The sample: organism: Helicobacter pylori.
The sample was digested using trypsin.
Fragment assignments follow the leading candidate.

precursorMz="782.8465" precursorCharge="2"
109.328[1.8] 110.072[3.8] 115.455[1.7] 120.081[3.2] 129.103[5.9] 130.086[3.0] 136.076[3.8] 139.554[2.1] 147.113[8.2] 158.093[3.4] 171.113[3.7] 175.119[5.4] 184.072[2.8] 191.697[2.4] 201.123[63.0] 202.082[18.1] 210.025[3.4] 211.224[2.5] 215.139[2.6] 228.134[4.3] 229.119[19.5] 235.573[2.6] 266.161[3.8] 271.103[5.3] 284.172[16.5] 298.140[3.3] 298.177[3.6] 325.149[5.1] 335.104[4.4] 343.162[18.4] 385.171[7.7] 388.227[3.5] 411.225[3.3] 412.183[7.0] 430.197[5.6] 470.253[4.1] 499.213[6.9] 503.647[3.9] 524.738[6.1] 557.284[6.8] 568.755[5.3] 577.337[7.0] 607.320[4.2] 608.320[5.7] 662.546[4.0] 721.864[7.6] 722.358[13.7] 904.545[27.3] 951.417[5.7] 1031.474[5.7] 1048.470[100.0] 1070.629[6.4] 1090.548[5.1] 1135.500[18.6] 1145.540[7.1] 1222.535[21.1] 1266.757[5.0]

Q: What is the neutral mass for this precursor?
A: 1563.678 Da, found by subtracting 1.00728 from the m/z and multiplying the difference by 2.

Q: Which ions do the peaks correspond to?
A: 1048.47 = y8 | 201.12 = a2 | 1222.54 = y10 | 229.12 = b2 | 1135.50 = y9 | 343.16 = b3 | 202.08 = internal-NS | 284.17 = y2 | 147.11 = y1 | 412.18 = b4-H2O | 499.21 = b5-H2O | 557.28 = y4 | 524.74 = y8++ | 129.10 = y1-H2O | 951.42 = y7 | 430.20 = b4 | 325.15 = b3-H2O | 228.13 = internal-LN | 470.25 = y3 | 110.07 = Imm-H | 266.16 = y2-H2O | 120.08 = Imm-F | 130.09 = y1-NH3 | 184.07 = internal-NS-H2O

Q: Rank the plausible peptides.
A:
* DLNSSPSC(cam)FSWHK, 99%

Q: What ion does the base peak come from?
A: m/z 1048.470 is due to y8, that is, the last 8 residues (PSCFSWHK), charge 1+.